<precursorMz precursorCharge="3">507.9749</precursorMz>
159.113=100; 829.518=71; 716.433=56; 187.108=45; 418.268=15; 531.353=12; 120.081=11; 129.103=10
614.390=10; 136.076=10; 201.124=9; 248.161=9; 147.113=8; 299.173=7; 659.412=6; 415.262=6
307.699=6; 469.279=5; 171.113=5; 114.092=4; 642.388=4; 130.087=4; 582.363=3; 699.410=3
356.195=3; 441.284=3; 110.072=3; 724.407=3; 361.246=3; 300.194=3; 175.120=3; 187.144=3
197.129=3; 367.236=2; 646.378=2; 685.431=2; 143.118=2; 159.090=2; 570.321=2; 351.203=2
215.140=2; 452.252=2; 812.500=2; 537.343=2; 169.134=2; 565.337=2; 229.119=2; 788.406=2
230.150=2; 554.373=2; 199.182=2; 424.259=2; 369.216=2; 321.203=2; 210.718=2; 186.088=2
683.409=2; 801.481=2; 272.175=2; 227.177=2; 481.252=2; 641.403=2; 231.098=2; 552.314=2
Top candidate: IKTFYALAPVATVK
Match probability: 0.85
Chemical formula: C74H120N16O18
Calculated monoisotopic mass: 1520.8967 Da
Mass error: +4.1 ppm
Bond coverage: 5 of 13
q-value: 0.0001
Observed mass: 1520.903 Da
Order not shown by the fragments: I1-A6, P9-V10, A11-V13
Peaks accounted for: y(1) (147.113), y(4) (418.268), y(6) (614.390), y(6)^2 (307.699), y(7) (685.431), b(6) (724.407), y(1)-H2O (129.103), y(1)-NH3 (130.087), y(4)-NH3^2 (201.124), F immonium (120.081), Y immonium (136.076)
Further peaks fit a co-eluting peptide: SVLGQLGITK (2+, m/z 508.31): b(2) (187.108), y(2) (248.161), b(3) (300.194), y(3) (361.246), y(5) (531.353), y(6) (659.412), y(7) (716.433), y(8) (829.518)

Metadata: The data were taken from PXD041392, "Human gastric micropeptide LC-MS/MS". Sample from Homo sapiens. The peptides result from digestion with trypsin. Acquisition details: instrument Orbitrap Fusion Lumos, fragmentation HCD.